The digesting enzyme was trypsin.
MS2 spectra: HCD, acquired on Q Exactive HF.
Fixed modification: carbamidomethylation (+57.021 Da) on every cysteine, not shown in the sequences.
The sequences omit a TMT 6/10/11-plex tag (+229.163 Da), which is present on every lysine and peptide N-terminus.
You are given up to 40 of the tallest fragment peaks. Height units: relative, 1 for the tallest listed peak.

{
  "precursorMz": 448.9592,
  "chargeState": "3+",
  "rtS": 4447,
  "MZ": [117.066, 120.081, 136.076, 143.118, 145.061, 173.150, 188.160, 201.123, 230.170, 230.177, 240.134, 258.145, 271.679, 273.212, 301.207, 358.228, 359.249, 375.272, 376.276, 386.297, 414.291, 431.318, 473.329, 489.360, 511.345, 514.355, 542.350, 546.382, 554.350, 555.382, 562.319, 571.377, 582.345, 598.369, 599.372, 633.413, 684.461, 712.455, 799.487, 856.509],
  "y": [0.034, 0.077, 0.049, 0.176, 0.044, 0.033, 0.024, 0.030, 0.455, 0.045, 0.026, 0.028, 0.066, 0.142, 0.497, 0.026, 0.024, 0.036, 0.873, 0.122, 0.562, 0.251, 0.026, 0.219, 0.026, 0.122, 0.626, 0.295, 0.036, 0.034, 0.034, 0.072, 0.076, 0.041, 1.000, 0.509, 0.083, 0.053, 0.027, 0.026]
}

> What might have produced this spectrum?
1) ALQGISGLK: very high, 99%

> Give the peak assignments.
376.276 [y1], 489.360 [y2], 546.382 [y3], 633.413 [y4], 301.207 [b1], 414.291 [b2], 542.350 [b3], 599.372 [b4], 712.455 [b5], 799.487 [b6], 856.509 [b7], 359.249 [y1-NH3], 582.345 [b4-NH3], 273.212 [a1], 386.297 [a2], 514.355 [a3], 571.377 [a4], 684.461 [a5], 117.066 [int SG-CO], 145.061 [int SG], 201.123 [int IS], 240.134 [int GIS-H2O], 258.145 [int GIS], 230.170 [whole tag]

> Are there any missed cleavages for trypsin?
Missed cleavages: none.

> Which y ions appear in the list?
y1, y2, y3 and y4.

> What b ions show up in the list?
b1, b2, b3, b4, b5, b6 and b7.